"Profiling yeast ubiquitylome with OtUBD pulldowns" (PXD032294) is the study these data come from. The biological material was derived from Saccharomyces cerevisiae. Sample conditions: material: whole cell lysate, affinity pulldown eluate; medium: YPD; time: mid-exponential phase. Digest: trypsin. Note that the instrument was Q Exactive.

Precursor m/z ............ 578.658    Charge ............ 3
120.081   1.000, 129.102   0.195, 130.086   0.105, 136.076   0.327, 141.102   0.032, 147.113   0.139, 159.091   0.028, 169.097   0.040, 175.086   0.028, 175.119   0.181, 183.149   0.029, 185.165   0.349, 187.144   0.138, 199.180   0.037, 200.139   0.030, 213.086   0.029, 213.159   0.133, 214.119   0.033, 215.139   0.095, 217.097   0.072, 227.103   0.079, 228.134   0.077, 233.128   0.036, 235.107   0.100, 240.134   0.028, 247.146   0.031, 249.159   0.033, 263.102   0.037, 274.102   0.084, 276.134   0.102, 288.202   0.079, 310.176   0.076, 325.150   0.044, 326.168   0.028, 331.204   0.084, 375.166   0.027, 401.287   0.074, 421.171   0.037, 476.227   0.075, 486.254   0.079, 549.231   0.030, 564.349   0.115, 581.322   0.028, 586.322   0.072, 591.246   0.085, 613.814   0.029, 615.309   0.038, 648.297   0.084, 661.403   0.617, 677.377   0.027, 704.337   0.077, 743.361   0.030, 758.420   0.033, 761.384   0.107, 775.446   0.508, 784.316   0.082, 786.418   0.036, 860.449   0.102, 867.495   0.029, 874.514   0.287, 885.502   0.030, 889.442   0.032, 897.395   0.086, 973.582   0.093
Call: VLSGEFQVVNPYLLR (very high, 99%)
Mods: none
Chemical formula: C81H128N20O22
Calculated monoisotopic mass: 1732.9512 Da
Bond coverage: 10 of 14
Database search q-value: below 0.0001
Order not fixed by the main ion series: V1-L2, S3-E5, F6-Q7
Assignments: y1 at 175.119, y2 at 288.202, y3 at 401.287, y4 at 564.349, y5 at 661.403, y5²⁺ at 331.204, y6 at 775.446, y7 at 874.514, y8 at 973.582, b2 at 213.159, b5 at 486.254, b7 at 761.384, b8 at 860.449, y6-NH3 at 758.420, b6-H2O at 615.309, a2 at 185.165, internal QV-CO at 200.139, internal VN at 214.119, internal QV at 228.134, internal SGE at 274.102, internal FQ at 276.134, internal NPY at 375.166, internal SGEF at 421.171, immonium F at 120.081, immonium Y at 136.076